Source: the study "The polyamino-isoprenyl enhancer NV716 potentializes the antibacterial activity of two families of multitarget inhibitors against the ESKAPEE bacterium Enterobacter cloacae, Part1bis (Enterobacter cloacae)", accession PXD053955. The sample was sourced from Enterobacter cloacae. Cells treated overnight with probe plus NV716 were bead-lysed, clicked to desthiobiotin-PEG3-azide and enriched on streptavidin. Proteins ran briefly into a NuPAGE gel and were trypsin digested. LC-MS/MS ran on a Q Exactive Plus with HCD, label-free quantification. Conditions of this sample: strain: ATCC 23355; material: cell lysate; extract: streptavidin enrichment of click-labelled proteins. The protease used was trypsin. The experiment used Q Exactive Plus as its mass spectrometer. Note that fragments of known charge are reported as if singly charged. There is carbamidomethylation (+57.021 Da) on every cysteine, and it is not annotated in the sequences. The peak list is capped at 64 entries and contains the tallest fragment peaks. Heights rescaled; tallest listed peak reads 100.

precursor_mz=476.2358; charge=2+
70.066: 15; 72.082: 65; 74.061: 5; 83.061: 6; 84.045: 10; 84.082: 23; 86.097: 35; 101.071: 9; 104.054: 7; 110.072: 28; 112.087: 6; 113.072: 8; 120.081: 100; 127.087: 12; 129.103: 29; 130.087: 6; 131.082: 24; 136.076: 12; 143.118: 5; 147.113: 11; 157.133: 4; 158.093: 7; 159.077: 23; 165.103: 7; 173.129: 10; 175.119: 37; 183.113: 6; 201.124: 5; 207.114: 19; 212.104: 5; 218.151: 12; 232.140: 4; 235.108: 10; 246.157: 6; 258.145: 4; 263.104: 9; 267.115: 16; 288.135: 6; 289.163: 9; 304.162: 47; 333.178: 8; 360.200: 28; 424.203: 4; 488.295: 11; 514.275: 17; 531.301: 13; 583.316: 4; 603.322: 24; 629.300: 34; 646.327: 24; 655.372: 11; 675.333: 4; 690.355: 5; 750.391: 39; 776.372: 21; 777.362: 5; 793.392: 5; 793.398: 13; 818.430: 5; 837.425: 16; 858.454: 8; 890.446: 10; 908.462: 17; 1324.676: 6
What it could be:
1) ASFDK[Carbamyl]ANR [90%]
Molecular formula: C39H62N14O14; Calculated mass: 950.4570 Da; Precursor error: +0.1 ppm; Matched intensity: 37%; Bond coverage: 6 of 7; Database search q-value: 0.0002; From protein: 2-dehydro-3-deoxyphosphooctonate aldolase (kdsA, A0AA42R2A8); Observed mass: 950.457 Da; Residues whose order the peaks leave open: A1-S2
Fragment assignments:
y1: 175.119
y2: 289.163
y3: 360.200
y4: 531.301
y5: 646.327
y6: 793.398
b2: 159.077
b7: 777.362
y1-NH3: 158.093
y4-NH3: 514.275
y5-NH3: 629.300
y6-NH3: 776.372
b3-H2O: 288.135
a2: 131.082
imm(R-NH3): 112.087
imm(F): 120.081